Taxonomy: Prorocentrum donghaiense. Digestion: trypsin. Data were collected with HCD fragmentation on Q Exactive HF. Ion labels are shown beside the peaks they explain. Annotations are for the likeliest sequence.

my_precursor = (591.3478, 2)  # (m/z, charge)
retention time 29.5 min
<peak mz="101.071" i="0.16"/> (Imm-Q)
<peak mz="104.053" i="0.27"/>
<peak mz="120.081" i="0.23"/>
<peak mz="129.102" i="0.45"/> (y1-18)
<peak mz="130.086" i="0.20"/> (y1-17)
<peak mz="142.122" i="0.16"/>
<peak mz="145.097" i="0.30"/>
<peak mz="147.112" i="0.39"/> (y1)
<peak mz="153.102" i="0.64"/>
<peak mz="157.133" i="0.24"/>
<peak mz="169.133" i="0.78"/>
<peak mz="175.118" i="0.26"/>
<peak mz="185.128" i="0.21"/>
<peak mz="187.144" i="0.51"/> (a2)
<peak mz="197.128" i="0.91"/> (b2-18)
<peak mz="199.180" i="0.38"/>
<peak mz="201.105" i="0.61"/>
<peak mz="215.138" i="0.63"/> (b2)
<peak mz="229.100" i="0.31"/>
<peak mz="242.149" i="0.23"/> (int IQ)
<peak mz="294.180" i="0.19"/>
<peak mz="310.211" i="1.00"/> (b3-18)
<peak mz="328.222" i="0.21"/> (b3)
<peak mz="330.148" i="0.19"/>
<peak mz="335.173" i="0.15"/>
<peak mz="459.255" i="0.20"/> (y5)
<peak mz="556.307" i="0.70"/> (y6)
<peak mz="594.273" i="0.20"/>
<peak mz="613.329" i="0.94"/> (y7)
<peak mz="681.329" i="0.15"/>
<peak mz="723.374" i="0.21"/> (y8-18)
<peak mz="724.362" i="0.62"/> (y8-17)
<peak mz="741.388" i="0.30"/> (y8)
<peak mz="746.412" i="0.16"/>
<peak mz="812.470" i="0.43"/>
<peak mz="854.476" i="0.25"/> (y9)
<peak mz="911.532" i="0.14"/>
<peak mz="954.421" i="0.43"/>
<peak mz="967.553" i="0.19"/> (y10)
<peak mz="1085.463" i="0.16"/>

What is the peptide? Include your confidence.
LTLIQGPPGTGK
ID confidence: 0.99

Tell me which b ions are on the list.
b2 and b3.

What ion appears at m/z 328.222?
m/z 328.222 is due to b3, that is, the first 3 residues (LTL), charge 1+.

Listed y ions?
y1, y5, y6, y7, y8, y9 and y10.

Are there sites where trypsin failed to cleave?
Count: 0.